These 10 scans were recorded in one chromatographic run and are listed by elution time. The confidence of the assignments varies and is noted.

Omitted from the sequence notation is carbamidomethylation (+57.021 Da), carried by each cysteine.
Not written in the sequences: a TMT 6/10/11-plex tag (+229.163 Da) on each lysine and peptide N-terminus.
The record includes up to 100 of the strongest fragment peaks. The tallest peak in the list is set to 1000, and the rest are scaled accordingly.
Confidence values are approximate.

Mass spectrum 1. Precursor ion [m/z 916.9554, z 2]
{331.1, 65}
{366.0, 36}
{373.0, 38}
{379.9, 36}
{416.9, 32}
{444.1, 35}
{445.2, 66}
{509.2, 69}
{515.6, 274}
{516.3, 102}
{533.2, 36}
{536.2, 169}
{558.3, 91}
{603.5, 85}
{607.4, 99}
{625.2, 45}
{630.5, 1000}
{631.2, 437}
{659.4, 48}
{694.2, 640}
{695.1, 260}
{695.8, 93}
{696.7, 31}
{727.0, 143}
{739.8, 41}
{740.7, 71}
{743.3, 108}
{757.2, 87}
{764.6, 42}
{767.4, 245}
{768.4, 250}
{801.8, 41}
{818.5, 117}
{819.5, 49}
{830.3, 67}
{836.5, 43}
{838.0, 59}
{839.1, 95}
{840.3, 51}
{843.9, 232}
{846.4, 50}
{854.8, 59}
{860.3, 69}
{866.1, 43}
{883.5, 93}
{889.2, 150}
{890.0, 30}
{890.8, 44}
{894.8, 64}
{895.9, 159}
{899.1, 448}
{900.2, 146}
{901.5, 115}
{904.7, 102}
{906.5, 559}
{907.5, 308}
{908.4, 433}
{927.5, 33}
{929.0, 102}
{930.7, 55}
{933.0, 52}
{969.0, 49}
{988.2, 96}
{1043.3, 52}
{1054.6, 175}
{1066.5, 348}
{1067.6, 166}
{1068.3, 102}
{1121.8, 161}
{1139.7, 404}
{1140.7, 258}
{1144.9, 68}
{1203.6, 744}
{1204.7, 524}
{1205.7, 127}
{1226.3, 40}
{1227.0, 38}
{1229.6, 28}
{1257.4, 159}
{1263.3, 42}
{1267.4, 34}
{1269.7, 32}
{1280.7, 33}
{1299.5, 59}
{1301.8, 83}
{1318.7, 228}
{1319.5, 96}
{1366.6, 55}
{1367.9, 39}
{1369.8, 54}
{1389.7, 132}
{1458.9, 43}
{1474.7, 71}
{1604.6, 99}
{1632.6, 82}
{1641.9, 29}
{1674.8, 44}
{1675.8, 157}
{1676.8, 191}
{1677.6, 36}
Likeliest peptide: TIADHCPDSACK [near certain, 99%]
Elemental formula: C70[13C]8H127N19[15N]2O25S2 | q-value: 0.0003 | Species: Homo sapiens
Annotated peaks:
y2: 536.2
y3: 607.4
y4: 694.2
y6: 906.5
y7: 1066.5
y8: 1203.6
y9: 1318.7
y10: 1389.7
b1: 331.1
b4: 630.5
b5: 767.4
b6: 927.5
b8: 1139.7
a10: 1269.7
precursor-H2O^2: 908.4
y4 isotope: 695.1
y6 isotope: 907.5
y7 isotope: 1067.6
b8 isotope: 1140.7
y8 isotope: 1204.7
y9 isotope: 1319.5

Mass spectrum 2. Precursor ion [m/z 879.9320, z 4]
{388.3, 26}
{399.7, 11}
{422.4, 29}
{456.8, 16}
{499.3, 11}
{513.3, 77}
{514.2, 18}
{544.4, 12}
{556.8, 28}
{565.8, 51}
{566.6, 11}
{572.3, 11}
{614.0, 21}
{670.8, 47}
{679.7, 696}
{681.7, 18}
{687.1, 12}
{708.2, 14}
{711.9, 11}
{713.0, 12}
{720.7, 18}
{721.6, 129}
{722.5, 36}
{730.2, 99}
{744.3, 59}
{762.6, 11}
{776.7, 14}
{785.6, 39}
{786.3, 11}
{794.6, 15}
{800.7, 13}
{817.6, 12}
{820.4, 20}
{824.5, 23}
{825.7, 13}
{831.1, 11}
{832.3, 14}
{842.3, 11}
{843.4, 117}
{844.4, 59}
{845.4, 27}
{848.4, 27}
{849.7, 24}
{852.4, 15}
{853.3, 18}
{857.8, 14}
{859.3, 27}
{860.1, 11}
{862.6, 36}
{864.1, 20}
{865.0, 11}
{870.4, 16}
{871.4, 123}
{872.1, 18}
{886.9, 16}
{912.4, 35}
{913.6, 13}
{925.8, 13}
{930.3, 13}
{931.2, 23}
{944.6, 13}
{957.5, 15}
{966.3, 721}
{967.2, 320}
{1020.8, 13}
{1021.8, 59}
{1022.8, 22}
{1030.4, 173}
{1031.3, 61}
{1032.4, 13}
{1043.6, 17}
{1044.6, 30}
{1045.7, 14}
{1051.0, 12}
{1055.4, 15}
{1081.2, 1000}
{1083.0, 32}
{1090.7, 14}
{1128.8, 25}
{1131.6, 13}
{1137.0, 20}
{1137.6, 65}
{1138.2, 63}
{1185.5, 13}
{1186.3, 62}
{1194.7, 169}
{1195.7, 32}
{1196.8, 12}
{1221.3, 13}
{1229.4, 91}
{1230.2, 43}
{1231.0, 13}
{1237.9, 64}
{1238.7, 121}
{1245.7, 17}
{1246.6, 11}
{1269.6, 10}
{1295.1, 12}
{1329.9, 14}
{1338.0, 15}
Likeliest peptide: GTPSDGVSLSNLTQPSLTATDQQQQEEHYR [very likely, 90%]
Elemental formula: C144[13C]4H235N42[15N]O56 | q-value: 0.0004 | Species: Homo sapiens
Annotated peaks:
y16^2: 966.3
y17^2: 1030.4
y21^2: 1237.9
b2: 388.3
b6: 744.3
b7: 843.4
b12^2: 679.7
b13^2: 730.2
y21-NH3^2: 1229.4
b8-H2O: 912.4
b8-H2O isotope: 913.6

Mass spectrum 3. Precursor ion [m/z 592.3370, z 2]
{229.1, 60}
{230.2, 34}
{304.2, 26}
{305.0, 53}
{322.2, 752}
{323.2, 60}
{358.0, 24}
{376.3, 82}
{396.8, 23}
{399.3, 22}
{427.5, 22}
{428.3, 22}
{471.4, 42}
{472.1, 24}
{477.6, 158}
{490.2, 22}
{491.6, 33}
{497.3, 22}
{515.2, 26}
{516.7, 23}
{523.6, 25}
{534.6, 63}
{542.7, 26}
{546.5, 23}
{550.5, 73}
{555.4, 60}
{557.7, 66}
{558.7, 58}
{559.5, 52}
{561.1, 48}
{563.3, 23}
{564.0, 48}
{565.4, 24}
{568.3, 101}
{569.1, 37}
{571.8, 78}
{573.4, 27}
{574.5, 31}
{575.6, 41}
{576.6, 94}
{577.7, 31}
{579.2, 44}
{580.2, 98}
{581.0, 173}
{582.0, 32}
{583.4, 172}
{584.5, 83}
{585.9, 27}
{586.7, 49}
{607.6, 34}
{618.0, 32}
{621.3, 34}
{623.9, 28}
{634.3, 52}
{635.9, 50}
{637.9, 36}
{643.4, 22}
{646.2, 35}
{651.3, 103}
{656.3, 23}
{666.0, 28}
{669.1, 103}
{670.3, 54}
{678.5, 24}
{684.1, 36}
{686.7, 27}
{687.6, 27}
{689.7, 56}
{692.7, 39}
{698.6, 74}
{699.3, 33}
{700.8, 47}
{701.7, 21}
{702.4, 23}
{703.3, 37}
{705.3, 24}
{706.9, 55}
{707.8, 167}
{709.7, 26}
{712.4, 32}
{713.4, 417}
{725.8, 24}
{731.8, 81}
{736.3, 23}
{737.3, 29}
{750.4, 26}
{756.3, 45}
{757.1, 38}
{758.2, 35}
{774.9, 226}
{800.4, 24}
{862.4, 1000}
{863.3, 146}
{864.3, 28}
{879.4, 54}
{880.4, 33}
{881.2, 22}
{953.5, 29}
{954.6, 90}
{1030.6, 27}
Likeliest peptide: QLYIDFR [likely, 75%]
Annotated peaks:
y2: 322.2
y5: 713.4
b2: 471.4
b3: 634.3
b5: 862.4
precursor-H2O^2: 583.4
b5 isotope: 863.3

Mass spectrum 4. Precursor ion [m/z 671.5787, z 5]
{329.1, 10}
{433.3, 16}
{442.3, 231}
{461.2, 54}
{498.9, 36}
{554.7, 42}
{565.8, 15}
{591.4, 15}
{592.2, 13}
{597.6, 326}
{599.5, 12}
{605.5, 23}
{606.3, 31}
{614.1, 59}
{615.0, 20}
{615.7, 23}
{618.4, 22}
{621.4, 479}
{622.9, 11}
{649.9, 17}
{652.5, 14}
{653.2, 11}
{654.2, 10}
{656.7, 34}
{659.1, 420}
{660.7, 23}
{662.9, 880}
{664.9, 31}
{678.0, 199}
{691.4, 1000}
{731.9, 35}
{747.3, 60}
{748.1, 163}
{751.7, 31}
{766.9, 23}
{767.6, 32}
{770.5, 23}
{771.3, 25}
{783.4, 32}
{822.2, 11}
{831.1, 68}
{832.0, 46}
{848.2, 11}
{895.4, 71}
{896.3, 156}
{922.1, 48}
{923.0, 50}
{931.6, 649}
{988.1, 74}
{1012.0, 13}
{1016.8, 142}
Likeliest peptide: LAVEQLQSHPEAQEALGPPLNIHYLK [near certain, 99%]
Elemental formula: C147[13C]8H247N37[15N]2O43 | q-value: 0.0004 | Species: Homo sapiens
Annotated peaks:
y6: 1016.8
y9^2: 662.9
b5: 770.5
b6^2: 442.3
b9^2: 618.4
b13^2: 831.1

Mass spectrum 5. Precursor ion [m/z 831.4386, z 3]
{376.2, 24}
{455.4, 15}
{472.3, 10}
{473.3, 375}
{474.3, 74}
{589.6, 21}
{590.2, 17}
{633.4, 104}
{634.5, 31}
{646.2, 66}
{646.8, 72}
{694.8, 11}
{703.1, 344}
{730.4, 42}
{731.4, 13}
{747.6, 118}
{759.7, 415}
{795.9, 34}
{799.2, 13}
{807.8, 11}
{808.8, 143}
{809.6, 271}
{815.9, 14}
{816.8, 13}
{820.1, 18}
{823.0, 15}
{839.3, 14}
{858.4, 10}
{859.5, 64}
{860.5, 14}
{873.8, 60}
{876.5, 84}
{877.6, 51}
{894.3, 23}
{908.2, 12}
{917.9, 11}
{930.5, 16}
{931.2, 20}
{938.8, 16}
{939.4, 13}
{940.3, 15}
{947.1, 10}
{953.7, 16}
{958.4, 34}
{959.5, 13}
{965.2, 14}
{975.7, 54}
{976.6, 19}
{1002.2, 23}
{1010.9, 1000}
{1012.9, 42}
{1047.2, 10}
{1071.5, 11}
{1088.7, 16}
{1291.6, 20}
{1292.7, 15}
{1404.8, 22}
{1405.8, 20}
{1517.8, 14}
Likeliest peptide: GM(ox)GM(ox)NSPELLLLVENCPK [near certain, 99%]
Elemental formula: C101[13C]8H184N24[15N]2O33S3 | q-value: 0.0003 | Species: Homo sapiens
Annotated peaks:
y1: 376.2
y2: 473.3
y3: 633.4
y4: 747.6
y5: 876.5
y6: 975.7
b10: 1291.6
b11: 1404.8
b11^2: 703.1
b12^2: 759.7
b13^2: 808.8
b14^2: 873.8
b16^2: 1010.9
y4-NH3: 730.4
y5-NH3: 859.5
y6-NH3: 958.4
y2 isotope: 474.3
y3 isotope: 634.5
y4-NH3 isotope: 731.4
y5-NH3 isotope: 860.5
y5 isotope: 877.6
y6-NH3 isotope: 959.5
y6 isotope: 976.6
b10 isotope: 1292.7
b11 isotope: 1405.8

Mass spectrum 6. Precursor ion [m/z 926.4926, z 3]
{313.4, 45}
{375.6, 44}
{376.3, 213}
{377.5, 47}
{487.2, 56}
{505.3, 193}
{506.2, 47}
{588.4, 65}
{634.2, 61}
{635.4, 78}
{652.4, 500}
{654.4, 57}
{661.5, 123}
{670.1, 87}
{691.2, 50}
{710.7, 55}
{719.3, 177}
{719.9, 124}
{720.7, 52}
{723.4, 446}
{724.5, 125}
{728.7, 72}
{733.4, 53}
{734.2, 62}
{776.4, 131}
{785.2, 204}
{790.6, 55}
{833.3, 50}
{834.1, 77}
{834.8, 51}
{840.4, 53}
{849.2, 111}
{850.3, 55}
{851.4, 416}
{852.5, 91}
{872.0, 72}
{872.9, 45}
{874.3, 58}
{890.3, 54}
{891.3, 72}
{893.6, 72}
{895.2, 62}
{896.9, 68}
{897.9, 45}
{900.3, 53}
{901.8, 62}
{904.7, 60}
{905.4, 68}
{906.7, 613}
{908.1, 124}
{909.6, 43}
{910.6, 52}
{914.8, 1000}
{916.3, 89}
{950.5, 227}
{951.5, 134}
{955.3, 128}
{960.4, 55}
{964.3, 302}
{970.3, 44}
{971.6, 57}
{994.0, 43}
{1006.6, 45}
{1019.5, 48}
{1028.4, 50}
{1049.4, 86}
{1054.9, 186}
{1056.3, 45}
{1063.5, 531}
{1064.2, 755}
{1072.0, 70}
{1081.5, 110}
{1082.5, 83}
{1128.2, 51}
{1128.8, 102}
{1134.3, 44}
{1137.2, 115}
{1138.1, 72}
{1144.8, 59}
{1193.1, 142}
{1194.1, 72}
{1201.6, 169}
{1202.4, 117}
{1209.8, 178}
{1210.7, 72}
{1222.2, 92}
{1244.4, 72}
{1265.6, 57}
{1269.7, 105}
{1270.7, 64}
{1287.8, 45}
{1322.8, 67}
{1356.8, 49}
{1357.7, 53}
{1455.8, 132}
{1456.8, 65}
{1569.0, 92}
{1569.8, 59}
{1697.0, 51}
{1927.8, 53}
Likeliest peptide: IYNLGTGTGYSVLQMVQAM(ox)EK [near certain, 99%]
Elemental formula: C117[13C]8H203N27[15N]2O37S2 | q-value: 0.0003 | Species: Homo sapiens
Annotated peaks:
y1: 376.3
y2: 505.3
y3: 652.4
y4: 723.4
y5: 851.4
y6: 950.5
y7: 1081.5
y9: 1322.8
b4: 733.4
b5: 790.6
b8: 1049.4
b10: 1269.7
b11: 1356.8
b12: 1455.8
b13^2: 785.2
b14: 1697.0
b14^2: 849.2
b15^2: 914.8
b16^2: 964.3
b18^2: 1063.5
b19^2: 1137.2
b20^2: 1201.6
y14-H2O^2: 906.7
b11-H2O^2: 670.1
b12-H2O^2: 719.3
b15-H2O^2: 905.4
b16-H2O^2: 955.3
b13-H2O^2 or b13-NH3^2: 776.4
b20-H2O^2 or b20-NH3^2: 1193.1
y1 isotope: 377.5
y4 isotope: 724.5
y5 isotope: 852.5
y6 isotope: 951.5
y7 isotope: 1082.5
b10 isotope: 1270.7
b12 isotope: 1456.8

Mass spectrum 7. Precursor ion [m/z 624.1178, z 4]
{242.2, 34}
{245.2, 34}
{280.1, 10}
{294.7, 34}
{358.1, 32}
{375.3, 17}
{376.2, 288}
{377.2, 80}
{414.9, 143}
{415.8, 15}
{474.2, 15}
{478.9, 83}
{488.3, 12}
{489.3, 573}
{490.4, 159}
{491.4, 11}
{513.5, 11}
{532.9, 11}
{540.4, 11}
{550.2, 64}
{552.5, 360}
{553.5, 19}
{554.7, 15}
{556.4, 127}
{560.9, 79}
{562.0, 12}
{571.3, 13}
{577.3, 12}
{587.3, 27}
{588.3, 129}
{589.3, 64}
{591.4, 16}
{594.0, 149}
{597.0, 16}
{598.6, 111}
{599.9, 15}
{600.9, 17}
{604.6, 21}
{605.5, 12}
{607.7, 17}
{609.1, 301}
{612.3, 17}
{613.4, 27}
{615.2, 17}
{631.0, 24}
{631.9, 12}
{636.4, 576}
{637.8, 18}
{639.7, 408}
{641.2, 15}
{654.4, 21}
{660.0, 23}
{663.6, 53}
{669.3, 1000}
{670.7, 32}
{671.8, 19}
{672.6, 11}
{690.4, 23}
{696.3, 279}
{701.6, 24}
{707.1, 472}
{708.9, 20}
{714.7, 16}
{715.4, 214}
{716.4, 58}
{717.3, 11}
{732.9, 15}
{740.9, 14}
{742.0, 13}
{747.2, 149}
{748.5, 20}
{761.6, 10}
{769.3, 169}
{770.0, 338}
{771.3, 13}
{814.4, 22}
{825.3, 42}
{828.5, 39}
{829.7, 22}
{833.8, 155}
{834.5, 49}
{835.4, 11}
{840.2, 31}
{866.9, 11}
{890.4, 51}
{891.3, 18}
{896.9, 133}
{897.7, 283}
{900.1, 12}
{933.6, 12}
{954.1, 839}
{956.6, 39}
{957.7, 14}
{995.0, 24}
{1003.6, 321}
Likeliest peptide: EDIQIQFLPDHINIVLK [near certain, 99%]
Elemental formula: C110[13C]8H191N25[15N]2O31 | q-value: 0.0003 | Species: Homo sapiens
Annotated peaks:
y1: 376.2
y2: 489.3
y2^2: 245.2
y3: 588.3
y4: 701.6
y9^2: 639.7
y10^2: 696.3
y11^2: 769.3
y12^2: 833.8
y12^3: 556.4
y13^3: 594.0
y14^2: 954.1
y14^3: 636.4
b3: 587.3
b4: 715.4
b5: 828.5
b5^2: 414.9
b6: 956.6
b6^2: 478.9
b7^2: 552.5
b8^2: 609.1
b13^2: 896.9
y1 isotope: 377.2
y2 isotope: 490.4
y3 isotope: 589.3
b4 isotope: 716.4
b5 isotope: 829.7
b6 isotope: 957.7

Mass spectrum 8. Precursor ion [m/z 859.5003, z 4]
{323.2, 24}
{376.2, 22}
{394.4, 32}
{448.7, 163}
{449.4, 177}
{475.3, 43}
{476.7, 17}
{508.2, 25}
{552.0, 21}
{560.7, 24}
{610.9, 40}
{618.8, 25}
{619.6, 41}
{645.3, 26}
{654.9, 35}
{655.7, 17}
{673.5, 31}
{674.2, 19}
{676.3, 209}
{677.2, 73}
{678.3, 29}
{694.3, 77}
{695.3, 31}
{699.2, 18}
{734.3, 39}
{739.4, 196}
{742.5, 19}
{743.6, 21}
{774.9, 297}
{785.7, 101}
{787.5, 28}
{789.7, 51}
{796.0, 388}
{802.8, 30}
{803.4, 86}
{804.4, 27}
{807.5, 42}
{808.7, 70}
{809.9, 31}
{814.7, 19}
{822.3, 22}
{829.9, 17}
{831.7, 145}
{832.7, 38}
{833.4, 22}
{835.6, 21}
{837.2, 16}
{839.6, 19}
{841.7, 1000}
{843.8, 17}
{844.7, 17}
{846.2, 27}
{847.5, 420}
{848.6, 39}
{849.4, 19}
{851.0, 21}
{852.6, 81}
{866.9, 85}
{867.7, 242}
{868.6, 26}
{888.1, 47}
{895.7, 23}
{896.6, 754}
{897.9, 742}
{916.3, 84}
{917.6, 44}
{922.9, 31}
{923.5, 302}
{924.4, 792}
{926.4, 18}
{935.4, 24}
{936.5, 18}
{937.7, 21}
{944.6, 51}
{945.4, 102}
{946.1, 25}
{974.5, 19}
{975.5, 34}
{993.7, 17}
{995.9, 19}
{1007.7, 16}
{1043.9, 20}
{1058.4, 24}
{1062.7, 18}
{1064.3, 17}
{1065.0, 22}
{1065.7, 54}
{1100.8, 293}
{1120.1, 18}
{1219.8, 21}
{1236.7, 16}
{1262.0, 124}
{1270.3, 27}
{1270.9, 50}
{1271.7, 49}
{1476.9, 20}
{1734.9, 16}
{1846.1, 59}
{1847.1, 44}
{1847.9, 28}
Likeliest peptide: GPPPSGIATLVSGIAGGAIPGQAPGSVPGPGLVK [very likely, 90%]
Elemental formula: C150[13C]8H262N38[15N]2O44 | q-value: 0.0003 | Species: Homo sapiens
Annotated peaks:
y1: 376.2
y2: 475.3
y4: 645.3
y4^2: 323.2
y7: 896.6
y7^2: 448.7
y18^2: 916.3
y19^2: 944.6
b7: 835.6
b15^2: 774.9
b16^2: 803.4
b17^2: 831.7
b18^2: 866.9
b19: 1846.1
b19^2: 923.5
b27^2: 1270.3
b19 isotope: 1847.1

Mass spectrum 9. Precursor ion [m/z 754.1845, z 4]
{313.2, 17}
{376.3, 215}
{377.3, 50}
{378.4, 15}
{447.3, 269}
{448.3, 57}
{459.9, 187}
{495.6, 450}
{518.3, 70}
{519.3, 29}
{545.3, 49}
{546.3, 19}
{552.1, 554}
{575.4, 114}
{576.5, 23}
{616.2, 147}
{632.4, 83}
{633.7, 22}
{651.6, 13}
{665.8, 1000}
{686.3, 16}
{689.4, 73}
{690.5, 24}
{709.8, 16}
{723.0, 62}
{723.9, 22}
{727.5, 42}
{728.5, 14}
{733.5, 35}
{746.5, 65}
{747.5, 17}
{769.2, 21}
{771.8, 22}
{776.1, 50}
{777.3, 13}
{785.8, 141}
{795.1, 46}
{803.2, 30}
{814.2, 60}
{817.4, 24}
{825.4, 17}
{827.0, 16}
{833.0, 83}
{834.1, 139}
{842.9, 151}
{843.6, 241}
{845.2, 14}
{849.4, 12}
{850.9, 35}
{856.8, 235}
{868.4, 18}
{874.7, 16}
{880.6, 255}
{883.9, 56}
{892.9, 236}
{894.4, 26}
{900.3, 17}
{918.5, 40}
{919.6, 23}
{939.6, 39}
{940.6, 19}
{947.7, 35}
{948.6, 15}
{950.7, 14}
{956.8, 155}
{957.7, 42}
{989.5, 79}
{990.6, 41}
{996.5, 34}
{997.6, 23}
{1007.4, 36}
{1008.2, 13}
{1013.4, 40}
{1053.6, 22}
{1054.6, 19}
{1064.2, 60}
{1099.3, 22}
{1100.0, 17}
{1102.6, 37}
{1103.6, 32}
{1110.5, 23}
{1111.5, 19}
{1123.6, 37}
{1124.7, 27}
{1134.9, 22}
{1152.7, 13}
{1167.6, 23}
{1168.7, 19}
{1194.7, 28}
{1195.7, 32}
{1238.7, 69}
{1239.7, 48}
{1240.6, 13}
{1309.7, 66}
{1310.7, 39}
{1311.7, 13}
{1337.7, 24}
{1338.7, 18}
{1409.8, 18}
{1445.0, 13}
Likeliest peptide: APFPLYALQVDPSTGLLIAAGGGGAAK [near certain, 99%]
Elemental formula: C134[13C]8H227N31[15N]2O38 | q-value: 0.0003 | Species: Homo sapiens
Annotated peaks:
y1: 376.3
y2: 447.3
y3: 518.3
y4: 575.4
y5: 632.4
y6: 689.4
y7: 746.5
y8: 817.4
y16^2: 785.8
y17^2: 842.9
y18^2: 892.9
y19^2: 956.8
b3: 545.3
b6: 918.5
b6^2: 459.9
b7: 989.5
b7^2: 495.6
b8: 1102.6
b8^2: 552.1
b10^2: 665.8
b19^2: 1099.3
y17-H2O^2: 834.1
y1 isotope: 377.3
y2 isotope: 448.3
y3 isotope: 519.3
b3 isotope: 546.3
y4 isotope: 576.5
y6 isotope: 690.5
y7 isotope: 747.5
b6 isotope: 919.6
b7 isotope: 990.6
b8 isotope: 1103.6

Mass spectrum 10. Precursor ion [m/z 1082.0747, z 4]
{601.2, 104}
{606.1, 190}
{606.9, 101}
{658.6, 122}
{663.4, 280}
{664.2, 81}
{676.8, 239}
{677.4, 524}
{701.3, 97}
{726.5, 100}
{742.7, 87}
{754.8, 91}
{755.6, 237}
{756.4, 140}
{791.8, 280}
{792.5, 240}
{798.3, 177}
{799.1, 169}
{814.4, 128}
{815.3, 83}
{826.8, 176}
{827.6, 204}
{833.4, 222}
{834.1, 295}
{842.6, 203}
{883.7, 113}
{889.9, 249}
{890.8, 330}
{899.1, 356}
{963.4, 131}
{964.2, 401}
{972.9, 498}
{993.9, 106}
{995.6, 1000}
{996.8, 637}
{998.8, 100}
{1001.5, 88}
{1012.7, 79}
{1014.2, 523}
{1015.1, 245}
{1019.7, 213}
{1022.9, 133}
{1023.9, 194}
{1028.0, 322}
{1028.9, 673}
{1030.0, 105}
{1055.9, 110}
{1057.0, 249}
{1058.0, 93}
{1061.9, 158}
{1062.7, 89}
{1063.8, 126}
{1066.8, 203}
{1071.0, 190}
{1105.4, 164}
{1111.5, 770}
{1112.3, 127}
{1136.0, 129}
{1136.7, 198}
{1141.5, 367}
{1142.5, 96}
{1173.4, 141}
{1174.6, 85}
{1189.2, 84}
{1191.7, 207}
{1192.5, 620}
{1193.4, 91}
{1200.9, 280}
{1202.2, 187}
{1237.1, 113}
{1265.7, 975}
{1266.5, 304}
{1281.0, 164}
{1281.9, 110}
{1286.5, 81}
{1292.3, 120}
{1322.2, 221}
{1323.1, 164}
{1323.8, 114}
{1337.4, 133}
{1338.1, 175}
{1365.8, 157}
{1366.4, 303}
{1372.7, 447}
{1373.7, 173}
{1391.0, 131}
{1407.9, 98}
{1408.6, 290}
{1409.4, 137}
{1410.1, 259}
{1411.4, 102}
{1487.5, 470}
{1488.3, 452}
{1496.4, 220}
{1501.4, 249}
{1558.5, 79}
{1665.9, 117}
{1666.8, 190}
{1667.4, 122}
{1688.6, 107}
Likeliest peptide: TNAANIHSGDDWATLFTLLECIGSGVKPPAALQATAR [near certain, 99%]
Elemental formula: C185[13C]8H308N50[15N]2O58S | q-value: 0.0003 | Species: Homo sapiens
Annotated peaks:
y10: 995.6
y16^2: 883.7
y18^2: 1028.0
y20^2: 1141.5
y22^2: 1265.7
y24^2: 1372.7
y25^2: 1407.9
y27^2: 1558.5
b5: 701.3
b6: 814.4
b11^2: 663.4
b12^2: 756.4
b14^2: 842.6
b15^2: 899.1
b16^2: 972.9
b20^2: 1200.9
b22^2: 1337.4
b23^2: 1365.8
b24^2: 1409.4
b26^2: 1487.5
b14-NH3: 1666.8
y21^2 or b20-H2O^2: 1191.7
b27^2 or b14-H2O: 1665.9
b6 isotope: 815.3

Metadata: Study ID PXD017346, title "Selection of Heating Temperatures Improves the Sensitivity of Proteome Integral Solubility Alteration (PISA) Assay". This one is from Homo sapiens. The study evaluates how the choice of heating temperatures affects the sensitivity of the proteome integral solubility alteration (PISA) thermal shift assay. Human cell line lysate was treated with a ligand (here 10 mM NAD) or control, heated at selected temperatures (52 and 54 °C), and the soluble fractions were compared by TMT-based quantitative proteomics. Digest: trypsin. Instrument: Orbitrap Fusion, CID. The fragment scans are low resolution (about ±0.5 m/z).